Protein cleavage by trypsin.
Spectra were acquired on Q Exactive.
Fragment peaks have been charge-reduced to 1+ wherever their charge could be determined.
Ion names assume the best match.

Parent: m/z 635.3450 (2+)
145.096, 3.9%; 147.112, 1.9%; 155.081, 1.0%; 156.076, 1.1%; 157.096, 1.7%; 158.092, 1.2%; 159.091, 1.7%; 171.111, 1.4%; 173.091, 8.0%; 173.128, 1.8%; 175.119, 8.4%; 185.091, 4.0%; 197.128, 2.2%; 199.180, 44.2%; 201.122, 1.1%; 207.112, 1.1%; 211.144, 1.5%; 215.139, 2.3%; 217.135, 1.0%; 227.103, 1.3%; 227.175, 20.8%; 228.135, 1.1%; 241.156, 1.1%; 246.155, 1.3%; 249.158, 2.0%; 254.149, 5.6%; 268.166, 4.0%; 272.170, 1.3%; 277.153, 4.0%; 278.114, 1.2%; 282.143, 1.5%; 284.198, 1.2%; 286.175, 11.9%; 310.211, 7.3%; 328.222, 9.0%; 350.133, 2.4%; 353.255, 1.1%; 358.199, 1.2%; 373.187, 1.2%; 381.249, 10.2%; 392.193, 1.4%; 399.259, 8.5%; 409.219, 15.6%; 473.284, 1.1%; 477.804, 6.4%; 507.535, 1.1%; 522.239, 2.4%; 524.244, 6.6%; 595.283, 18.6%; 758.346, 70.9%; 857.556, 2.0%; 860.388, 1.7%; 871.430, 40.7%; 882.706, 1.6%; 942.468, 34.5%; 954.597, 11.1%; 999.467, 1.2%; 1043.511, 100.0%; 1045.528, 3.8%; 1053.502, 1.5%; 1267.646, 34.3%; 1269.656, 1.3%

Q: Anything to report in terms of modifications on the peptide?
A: No modification to report.

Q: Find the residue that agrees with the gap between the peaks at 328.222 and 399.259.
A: Gap: 71.037 | Match: alanine (A) | Residue mass: 71.037

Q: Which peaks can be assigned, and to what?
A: 145.10 (internal-TA-CO), 155.08 (internal-TA-H2O), 158.09 (y1-NH3), 173.09 (internal-TA), 175.12 (y1), 197.13 (internal-IT-H2O), 199.18 (a2), 215.14 (internal-IT), 227.18 (b2), 246.16 (y2), 249.16 (internal-IY-CO), 268.17 (internal-ITA-H2O), 277.15 (internal-IY), 286.18 (internal-ITA), 310.21 (b3-H2O), 328.22 (b3), 350.13 (internal-YAD), 381.25 (b4-H2O), 392.19 (y3-NH3), 399.26 (b4), 409.22 (y3), 524.24 (y4), 595.28 (y5), 758.35 (y6), 871.43 (y7), 942.47 (y8), 1043.51 (y9)

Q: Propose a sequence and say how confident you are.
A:
- LITAIYADYAR (very strong, 99%)

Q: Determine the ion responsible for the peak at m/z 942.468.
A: The peak at m/z 942.468 is assigned to y8, which represents the last 8 residues (AIYADYAR), charge 1+.